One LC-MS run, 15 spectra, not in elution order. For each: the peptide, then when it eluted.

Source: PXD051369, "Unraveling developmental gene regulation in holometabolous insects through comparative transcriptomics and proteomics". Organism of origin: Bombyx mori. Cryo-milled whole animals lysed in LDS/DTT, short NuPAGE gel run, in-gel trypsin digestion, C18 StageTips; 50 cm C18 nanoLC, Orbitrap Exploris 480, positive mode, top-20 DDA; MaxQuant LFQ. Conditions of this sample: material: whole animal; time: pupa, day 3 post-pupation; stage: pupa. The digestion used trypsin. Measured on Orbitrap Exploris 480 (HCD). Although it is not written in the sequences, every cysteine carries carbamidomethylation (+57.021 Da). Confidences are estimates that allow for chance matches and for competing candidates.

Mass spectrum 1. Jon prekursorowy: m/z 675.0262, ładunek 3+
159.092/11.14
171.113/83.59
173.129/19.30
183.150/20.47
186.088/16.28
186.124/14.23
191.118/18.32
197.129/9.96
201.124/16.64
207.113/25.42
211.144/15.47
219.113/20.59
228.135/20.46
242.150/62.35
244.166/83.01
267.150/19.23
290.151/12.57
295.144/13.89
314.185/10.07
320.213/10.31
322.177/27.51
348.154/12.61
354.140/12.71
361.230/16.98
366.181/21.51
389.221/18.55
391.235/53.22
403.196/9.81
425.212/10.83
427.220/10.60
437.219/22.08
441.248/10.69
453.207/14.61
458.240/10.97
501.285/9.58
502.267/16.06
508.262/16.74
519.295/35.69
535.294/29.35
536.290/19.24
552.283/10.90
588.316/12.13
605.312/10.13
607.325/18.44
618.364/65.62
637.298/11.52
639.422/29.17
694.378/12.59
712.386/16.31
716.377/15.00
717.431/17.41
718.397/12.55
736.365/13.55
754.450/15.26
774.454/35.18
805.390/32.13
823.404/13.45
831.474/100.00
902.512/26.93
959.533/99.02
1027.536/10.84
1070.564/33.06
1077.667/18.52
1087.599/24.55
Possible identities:
- VAAFFAESIQGAGGVVQFPK [99%]
Identified fragments: b2 at 171.113, int(SI-CO) at 173.129, int(QG) at 186.088, int(AF-CO) at 191.118, int(SI) at 201.124, int(AF) at 219.113, int(VQ) at 228.135, b3 at 242.150, y2 at 244.166, int(FF-CO) at 267.150, int(AAF) at 290.151, int(FF) at 295.144, int(FAE) at 348.154, int(AFF) at 366.181, b4 at 389.221, y3 at 391.235, int(AAFF) at 437.219, y4-H2O at 501.285, y4-NH3 at 502.267, y4 at 519.295, b5 at 536.290, b6 at 607.325, y5 at 618.364, y6 at 717.431, b7 at 736.365, y7 at 774.454, b8-H2O at 805.390, b8 at 823.404, y8 at 831.474, y9 at 902.512, y10 at 959.533, y11-NH3 at 1070.564, y11 at 1087.599
Retention time: 108.6 min

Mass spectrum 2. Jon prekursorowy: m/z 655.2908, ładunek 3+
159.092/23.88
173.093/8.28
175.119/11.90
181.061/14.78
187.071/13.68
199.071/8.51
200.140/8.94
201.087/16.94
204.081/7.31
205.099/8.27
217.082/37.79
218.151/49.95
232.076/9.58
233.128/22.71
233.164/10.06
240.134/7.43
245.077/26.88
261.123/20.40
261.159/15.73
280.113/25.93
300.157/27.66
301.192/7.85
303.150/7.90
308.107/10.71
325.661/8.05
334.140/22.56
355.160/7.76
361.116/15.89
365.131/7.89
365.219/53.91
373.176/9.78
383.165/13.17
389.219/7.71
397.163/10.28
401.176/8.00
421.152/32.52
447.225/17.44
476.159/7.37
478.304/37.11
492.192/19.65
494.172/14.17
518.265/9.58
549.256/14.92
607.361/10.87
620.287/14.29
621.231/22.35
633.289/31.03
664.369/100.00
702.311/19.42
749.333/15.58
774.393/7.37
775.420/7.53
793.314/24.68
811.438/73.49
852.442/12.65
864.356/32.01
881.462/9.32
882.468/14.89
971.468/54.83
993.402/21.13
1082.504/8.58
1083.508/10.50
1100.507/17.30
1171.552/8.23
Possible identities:
- DEKPYCAECFGELFAK [99%]
Identified fragments: int(AE-CO) at 173.093, int(GE) at 187.071, y2-H2O at 200.140, int(AE) at 201.087, int(CA-CO) at 204.081, int(FG) at 205.099, a2 at 217.082, y2 at 218.151, int(CA) at 232.076, int(PY-CO) at 233.128, int(LF-CO) at 233.164, b2 at 245.077, int(PY) at 261.123, int(LF) at 261.159, int(CF-CO) at 280.113, int(GEL) at 300.157, int(CF) at 308.107, int(FGE) at 334.140, b3-H2O at 355.160, int(CAE) at 361.116, int(CFG) at 365.131, y3 at 365.219, b3 at 373.176, int(KPY) at 389.219, b6++ at 397.163, int(PYC) at 421.152, int(FGEL) at 447.225, y4 at 478.304, int(PYCA) at 492.192, int(ECFG) at 494.172, int(EKPY) at 518.265, int(PYCAE) at 621.231, b5 at 633.289, y6 at 664.369, b6 at 793.314, y7 at 811.438, b7 at 864.356, y8 at 971.468, b8 at 993.402, y9-H2O at 1082.504, y9-H2O 13C at 1083.508, y9 at 1100.507, y10 at 1171.552
Retention time: 91.4 min

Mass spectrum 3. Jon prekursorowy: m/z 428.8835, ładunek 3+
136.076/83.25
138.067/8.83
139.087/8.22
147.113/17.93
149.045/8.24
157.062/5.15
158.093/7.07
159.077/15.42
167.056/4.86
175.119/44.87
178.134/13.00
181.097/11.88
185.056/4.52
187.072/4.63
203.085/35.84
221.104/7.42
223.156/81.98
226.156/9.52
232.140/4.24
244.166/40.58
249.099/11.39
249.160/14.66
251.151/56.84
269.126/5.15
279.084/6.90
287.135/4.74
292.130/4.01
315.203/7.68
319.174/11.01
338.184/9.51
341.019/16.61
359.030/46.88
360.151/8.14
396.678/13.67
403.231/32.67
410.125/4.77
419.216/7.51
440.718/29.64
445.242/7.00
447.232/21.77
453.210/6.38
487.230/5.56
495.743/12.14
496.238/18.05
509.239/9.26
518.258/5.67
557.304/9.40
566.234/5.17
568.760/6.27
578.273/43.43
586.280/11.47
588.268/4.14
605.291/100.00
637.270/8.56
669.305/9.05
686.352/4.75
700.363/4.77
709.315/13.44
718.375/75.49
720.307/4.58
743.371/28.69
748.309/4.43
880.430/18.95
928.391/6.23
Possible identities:
- LYQHGEGGQAPK [99%]
Identified fragments: Y immonium at 136.076, y1 at 147.113, y2-H2O at 226.156, y2 at 244.166, a2 at 249.160, y3 at 315.203, y9++ at 440.718, y10-H2O++ at 495.743, y10-NH3++ at 496.238, y6 at 557.304, y11++ at 586.280, y7 at 686.352, y8 at 743.371, y9 at 880.430
Apparently also in the isolation window: HLSDVER, 2+, precursor 428.22. Ions: y1 at 175.119, b2 at 251.151, b3 at 338.184, y3 at 403.231, b4 at 453.210, y4 at 518.258, y5 at 605.291, y6 at 718.375
Retention time: 21.0 min

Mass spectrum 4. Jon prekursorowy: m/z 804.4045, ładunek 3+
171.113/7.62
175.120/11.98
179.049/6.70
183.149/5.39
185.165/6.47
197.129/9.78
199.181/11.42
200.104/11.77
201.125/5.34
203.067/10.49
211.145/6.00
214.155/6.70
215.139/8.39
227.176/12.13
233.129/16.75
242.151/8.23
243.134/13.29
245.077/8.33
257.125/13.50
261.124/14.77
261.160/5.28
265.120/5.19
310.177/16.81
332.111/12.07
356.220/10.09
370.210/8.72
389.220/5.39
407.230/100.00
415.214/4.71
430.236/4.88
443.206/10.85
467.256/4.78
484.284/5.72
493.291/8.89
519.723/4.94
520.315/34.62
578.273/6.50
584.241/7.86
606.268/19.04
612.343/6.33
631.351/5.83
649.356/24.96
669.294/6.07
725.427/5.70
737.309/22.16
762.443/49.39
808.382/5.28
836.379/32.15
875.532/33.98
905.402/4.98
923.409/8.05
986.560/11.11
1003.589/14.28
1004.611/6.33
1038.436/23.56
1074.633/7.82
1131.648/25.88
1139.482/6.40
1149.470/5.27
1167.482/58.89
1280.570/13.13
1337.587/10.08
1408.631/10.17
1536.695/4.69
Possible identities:
- GTFHYMVSDELGAQILELPYK [99%]
Identified fragments: int(LG) at 171.113, int(LP-CO) at 183.149, int(IL-CO) at 199.181, int(AQ) at 200.104, int(SD) at 203.067, int(LP) at 211.145, int(QI-CO) at 214.155, int(EL-CO) at 215.139, int(IL) at 227.176, int(PY-CO) at 233.129, int(QI) at 242.151, int(EL) at 243.134, int(DE) at 245.077, int(GAQ) at 257.125, int(PY) at 261.124, y2 at 310.177, int(SDE) at 332.111, int(ILE) at 356.220, int(LGAQ) at 370.210, y3-H2O at 389.220, y3 at 407.230, a4 at 415.214, b4 at 443.206, y8-H2O++ at 493.291, b9++ at 519.723, y4 at 520.315, a5 at 578.273, b10++ at 584.241, b5 at 606.268, y5-H2O at 631.351, y5 at 649.356, b12++ at 669.294, b6 at 737.309, y6 at 762.443, a7 at 808.382, b7 at 836.379, y7 at 875.532, b8-H2O at 905.402, b8 at 923.409, y8-NH3 at 986.560, y8 at 1003.589, b9 at 1038.436, y9 at 1074.633, y10 at 1131.648, a10 at 1139.482, b10-H2O at 1149.470, b10 at 1167.482, b11 at 1280.570, b12 at 1337.587, b13 at 1408.631, b14 at 1536.695
Retention time: 108.9 min

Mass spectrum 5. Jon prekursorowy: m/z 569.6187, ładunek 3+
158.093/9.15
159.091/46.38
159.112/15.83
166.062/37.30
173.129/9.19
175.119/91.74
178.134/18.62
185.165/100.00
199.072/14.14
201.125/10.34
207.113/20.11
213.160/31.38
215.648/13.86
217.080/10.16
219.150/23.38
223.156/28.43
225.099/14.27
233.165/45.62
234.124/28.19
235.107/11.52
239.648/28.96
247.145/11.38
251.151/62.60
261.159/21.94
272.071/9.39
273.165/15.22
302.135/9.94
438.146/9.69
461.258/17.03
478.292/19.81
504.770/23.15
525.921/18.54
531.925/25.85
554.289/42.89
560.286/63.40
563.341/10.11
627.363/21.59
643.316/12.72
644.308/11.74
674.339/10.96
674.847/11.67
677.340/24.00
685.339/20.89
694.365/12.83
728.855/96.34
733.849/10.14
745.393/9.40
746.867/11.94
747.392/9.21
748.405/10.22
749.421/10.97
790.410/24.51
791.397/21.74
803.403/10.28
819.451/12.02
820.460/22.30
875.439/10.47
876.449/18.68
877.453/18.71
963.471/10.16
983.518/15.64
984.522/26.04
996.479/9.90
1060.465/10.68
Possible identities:
- LHSFDNWITDFRR [99%]
Identified fragments: y1-NH3 at 158.093, W immonium at 159.091, y1 at 175.119, a2 at 223.156, b4-H2O++ at 234.124, y3++ at 239.648, b2 at 251.151, y3-NH3 at 461.258, y3 at 478.292, y12+++ at 531.925, y8++ at 554.289, y5-NH3 at 677.340, y10++ at 685.339, y5 at 694.365, y11++ at 728.855
Retention time: 84.9 min

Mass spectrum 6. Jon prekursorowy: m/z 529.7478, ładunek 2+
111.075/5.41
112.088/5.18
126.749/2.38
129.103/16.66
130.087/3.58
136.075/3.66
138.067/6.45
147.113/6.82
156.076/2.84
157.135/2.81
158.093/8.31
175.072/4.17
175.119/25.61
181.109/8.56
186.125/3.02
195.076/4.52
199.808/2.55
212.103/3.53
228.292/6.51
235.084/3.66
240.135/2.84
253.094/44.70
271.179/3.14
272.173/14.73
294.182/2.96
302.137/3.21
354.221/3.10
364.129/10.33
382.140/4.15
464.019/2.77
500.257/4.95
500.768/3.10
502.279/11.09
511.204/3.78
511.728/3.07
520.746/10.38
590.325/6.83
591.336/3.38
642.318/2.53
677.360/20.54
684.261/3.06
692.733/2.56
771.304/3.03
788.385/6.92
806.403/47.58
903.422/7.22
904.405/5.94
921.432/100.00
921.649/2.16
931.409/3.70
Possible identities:
- HDESSQSLR [99%]
Identified fragments: R-NH3 immonium at 112.088, y1-NH3 at 158.093, int(SS) at 175.072, y1 at 175.119, b2 at 253.094, y2-NH3 at 271.179, b3-H2O at 364.129, b3 at 382.140, p-H2O++ at 520.746, y5 at 590.325, y6 at 677.360, b6 at 684.261, y7-H2O at 788.385, y7 at 806.403, y8-H2O at 903.422, y8-NH3 at 904.405, y8 at 921.432
Retention time: 17.9 min

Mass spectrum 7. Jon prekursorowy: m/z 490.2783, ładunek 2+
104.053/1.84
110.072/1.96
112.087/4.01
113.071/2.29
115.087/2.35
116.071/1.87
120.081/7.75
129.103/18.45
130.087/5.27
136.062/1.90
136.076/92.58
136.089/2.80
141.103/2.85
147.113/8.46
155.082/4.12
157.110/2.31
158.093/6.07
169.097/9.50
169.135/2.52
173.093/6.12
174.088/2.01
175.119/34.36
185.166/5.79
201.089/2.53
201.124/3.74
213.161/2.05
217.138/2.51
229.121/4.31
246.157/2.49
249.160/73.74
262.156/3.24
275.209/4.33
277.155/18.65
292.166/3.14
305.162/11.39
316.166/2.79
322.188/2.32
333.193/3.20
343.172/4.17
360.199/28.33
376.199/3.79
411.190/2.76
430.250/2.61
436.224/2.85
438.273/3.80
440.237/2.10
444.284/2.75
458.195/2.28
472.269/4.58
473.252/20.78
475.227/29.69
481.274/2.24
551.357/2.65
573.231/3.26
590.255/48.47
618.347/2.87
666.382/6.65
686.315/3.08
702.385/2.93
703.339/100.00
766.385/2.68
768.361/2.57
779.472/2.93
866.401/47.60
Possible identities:
- EALDLYKK [99%]
Identified fragments: y1-H2O at 129.103, y1-NH3 at 130.087, Y immonium at 136.076, y1 at 147.113, a2 at 173.093, b2 at 201.089, y2 at 275.209, b4-H2O at 411.190, y3 at 438.273, p-H2O++ at 481.274, y4 at 551.357, y5 at 666.382, y6 at 779.472
Retention time: 43.5 min

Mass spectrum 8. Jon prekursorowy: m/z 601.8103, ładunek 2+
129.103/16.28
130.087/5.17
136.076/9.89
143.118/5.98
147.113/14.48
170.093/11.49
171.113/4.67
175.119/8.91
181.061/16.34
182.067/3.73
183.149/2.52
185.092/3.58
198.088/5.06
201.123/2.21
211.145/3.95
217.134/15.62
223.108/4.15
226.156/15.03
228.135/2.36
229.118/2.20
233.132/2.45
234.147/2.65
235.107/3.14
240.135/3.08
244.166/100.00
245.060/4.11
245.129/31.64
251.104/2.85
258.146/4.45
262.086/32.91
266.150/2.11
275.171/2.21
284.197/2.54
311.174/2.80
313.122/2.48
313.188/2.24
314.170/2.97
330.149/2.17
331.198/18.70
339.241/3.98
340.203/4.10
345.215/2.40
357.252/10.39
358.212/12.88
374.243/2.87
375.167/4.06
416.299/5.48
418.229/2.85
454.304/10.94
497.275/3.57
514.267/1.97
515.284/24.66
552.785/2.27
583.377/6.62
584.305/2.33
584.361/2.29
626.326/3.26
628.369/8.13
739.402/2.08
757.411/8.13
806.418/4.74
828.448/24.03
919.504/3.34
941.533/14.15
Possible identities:
- NM(ox)IAELPSPSK [99%]
Identified fragments: y1-H2O at 129.103, y1-NH3 at 130.087, y1 at 147.113, b2-CH4SO at 198.088, y2 at 234.147, b2-NH3 at 245.060, y5++ at 258.146, b2 at 262.086, b3-CH4SO at 311.174, y3-H2O at 313.188, y3-NH3 at 314.170, y3 at 331.198, b3 at 375.167, y4 at 418.229, y5-H2O at 497.275, y5 at 515.284, y6 at 628.369, y7-H2O at 739.402, y7 at 757.411, y8 at 828.448, y9 at 941.533
Retention time: 56.0 min

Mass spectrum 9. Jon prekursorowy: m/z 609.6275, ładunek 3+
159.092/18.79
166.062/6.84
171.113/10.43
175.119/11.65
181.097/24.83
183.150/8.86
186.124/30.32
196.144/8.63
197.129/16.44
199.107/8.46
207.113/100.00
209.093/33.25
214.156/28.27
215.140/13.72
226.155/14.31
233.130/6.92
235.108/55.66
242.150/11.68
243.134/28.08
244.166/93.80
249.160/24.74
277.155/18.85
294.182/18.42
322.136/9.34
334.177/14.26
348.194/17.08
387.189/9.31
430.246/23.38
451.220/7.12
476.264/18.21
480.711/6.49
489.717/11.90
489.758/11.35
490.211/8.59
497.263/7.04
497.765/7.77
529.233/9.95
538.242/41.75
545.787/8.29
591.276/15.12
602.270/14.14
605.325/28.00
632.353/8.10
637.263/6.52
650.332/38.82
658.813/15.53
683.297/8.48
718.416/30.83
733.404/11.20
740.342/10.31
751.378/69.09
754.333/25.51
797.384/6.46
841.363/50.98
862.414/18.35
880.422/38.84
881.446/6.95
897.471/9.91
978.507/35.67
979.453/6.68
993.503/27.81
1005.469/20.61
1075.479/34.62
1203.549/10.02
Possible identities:
- SFLYLGAPHSAAYNCR [99%]
Identified fragments: y1 at 175.119, a2 at 207.113, b2 at 235.108, int(LGA) at 242.150, int(YLG) at 334.177, b3 at 348.194, y8-H2O++ at 480.711, y8++ at 489.717, y9-H2O++ at 529.233, y9++ at 538.242, y11++ at 602.270, y12++ at 658.813, y5 at 683.297, y13++ at 740.342, y6 at 754.333, y7 at 841.363, y9 at 1075.479, y11 at 1203.549
Retention time: 73.4 min

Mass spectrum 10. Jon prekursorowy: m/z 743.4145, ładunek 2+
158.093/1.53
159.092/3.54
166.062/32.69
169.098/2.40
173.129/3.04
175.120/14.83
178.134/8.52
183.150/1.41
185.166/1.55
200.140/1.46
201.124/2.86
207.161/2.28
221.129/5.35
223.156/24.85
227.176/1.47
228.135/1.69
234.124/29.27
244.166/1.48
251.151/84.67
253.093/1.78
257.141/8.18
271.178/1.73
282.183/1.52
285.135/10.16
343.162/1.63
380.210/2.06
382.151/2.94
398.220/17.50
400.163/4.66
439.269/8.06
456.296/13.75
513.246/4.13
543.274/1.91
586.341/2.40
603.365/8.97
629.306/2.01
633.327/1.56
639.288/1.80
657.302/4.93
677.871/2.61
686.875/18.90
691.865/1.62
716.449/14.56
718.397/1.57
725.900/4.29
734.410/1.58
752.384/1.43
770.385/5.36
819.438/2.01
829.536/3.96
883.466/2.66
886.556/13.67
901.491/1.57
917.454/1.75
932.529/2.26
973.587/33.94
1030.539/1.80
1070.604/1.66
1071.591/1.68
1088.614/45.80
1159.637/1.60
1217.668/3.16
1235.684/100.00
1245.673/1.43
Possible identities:
- LHFDSGILFPALR [99%]
Identified fragments: y1-NH3 at 158.093, int(PA) at 169.098, y1 at 175.120, a2 at 223.156, int(IL) at 227.176, b2 at 251.151, int(HF-CO) at 257.141, y2-NH3 at 271.178, int(PAL) at 282.183, int(HF) at 285.135, b3-H2O at 380.210, b3 at 398.220, int(HFD) at 400.163, y4-NH3 at 439.269, y4 at 456.296, b4 at 513.246, y5-NH3 at 586.341, y5 at 603.365, a6 at 629.306, b6-H2O at 639.288, b6 at 657.302, y12-H2O++ at 677.871, y12++ at 686.875, y6 at 716.449, p-H2O++ at 734.410, b7 at 770.385, y7 at 829.536, b8 at 883.466, y8 at 886.556, y9 at 973.587, b9 at 1030.539, y10-H2O at 1070.604, y10-NH3 at 1071.591, y10 at 1088.614, y11-H2O at 1217.668, y11 at 1235.684
Retention time: 106.7 min

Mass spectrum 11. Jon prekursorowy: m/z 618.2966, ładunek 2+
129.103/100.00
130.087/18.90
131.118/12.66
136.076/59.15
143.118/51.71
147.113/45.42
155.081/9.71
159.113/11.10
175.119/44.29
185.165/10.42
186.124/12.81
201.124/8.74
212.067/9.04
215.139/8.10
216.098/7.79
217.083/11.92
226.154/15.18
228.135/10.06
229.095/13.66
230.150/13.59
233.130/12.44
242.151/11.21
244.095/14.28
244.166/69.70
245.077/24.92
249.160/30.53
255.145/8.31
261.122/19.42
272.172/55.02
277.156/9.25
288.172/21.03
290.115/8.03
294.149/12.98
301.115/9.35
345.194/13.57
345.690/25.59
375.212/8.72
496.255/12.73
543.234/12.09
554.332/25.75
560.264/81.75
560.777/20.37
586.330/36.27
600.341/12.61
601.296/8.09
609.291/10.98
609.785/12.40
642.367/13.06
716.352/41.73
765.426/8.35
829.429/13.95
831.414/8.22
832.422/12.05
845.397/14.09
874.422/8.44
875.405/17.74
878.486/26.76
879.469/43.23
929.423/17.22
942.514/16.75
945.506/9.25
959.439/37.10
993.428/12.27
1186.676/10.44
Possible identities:
- LYNEGVPCQR [99%]
Identified fragments: Y immonium at 136.076, y1 at 175.119, a2 at 249.160, b2 at 277.156, int(NEG) at 301.115, y4-NH3 at 543.234, y4 at 560.264, p-H2O++ at 609.291, p-NH3++ at 609.785, y6 at 716.352, y7 at 845.397, y8 at 959.439
Retention time: 42.2 min

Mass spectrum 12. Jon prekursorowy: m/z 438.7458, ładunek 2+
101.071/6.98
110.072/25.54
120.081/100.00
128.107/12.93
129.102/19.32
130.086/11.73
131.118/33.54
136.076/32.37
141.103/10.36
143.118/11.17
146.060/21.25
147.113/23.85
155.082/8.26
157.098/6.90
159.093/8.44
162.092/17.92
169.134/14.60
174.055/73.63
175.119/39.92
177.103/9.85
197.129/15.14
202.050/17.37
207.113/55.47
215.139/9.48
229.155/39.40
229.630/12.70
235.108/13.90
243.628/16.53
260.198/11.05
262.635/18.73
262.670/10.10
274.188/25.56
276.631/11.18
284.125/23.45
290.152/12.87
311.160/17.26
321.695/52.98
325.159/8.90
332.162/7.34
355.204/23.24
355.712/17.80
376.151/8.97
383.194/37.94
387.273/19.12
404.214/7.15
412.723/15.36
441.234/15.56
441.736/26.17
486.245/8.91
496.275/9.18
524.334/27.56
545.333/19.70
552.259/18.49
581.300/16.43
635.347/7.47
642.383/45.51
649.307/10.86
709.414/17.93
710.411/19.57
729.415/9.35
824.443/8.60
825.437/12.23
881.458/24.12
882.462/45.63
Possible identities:
- FSPGEVIK [99%]
Identified fragments: F immonium at 120.081, y1-H2O at 129.102, y1-NH3 at 130.086, y1 at 147.113, a2 at 207.113, b2 at 235.108, y2 at 260.198, int(PGE) at 284.125, y6++ at 321.695, b3 at 332.162, int(PGEV) at 383.194, int(PGEVI) at 496.275, y5 at 545.333, y6 at 642.383, y7 at 729.415
Retention time: 59.0 min

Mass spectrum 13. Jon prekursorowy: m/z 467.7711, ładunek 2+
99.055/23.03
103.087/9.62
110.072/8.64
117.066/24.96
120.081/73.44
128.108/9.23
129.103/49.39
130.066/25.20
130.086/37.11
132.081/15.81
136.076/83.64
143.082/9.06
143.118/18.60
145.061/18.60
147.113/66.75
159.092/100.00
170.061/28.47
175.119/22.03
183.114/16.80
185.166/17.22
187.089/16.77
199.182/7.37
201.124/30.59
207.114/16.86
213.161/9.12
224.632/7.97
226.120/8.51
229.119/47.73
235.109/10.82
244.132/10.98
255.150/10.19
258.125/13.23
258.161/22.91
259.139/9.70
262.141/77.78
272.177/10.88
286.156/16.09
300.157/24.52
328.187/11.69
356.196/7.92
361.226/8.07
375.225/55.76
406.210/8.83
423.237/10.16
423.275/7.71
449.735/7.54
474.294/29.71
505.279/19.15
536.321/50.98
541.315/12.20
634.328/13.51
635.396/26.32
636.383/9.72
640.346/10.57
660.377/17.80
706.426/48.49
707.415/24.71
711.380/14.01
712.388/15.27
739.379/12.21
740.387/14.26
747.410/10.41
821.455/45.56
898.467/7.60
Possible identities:
- LDAVLFTR [99%]
Identified fragments: F immonium at 120.081, y1 at 175.119, a2 at 201.124, b2 at 229.119, y2-NH3 at 259.139, b3 at 300.157, y3-NH3 at 406.210, y3 at 423.237, y4 at 536.321, y5 at 635.396, y6 at 706.426, y7 at 821.455
Retention time: 79.1 min

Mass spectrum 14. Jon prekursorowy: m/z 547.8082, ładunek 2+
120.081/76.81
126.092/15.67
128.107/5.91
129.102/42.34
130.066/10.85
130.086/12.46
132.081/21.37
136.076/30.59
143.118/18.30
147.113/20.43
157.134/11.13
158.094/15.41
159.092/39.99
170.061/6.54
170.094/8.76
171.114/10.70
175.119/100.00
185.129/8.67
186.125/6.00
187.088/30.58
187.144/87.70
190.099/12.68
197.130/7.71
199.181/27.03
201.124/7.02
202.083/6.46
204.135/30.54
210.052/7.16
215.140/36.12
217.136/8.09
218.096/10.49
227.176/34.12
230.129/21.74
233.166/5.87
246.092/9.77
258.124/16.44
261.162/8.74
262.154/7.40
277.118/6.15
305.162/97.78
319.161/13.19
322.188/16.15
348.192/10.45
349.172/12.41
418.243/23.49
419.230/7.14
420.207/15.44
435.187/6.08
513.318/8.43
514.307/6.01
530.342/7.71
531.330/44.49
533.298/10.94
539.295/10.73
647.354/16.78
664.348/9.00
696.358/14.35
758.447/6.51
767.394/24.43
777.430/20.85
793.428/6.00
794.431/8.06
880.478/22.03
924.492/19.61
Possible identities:
- TLLAYLASDK [99%]
Identified fragments: y1-H2O at 129.102, y1-NH3 at 130.086, Y immonium at 136.076, y1 at 147.113, a2 at 187.144, b2-H2O at 197.130, b2 at 215.140, int(LAY) at 348.192, y3 at 349.172, int(AYLA) at 419.230, y4 at 420.207, y5 at 533.298, p-NH3++ at 539.295, y6 at 696.358, y7 at 767.394, y8 at 880.478
Retention time: 86.8 min

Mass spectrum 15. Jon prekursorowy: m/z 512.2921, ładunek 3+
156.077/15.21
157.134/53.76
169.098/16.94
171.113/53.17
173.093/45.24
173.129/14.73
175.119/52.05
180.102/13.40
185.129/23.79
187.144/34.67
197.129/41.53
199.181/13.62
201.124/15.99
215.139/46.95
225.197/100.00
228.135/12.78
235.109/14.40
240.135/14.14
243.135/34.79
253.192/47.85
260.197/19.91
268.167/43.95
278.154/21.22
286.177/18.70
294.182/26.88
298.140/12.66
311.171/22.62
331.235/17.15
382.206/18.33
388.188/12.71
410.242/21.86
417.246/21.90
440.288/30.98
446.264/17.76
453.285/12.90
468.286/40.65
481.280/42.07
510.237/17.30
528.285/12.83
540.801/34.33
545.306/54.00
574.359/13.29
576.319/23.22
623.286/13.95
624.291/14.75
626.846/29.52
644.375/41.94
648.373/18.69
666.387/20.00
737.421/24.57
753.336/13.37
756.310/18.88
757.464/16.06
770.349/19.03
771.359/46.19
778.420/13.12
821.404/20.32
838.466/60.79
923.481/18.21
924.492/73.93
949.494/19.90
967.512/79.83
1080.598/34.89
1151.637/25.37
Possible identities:
- APAAAVPAELVQLER [99%]
Identified fragments: b2 at 169.098, y1 at 175.119, b3 at 240.135, b4 at 311.171, b5 at 382.206, y3 at 417.246, a6 at 453.285, b6 at 481.280, y4-NH3 at 528.285, y4 at 545.306, y5 at 644.375, y12++ at 648.373, y6 at 757.464, b9 at 778.420
Retention time: 93.5 min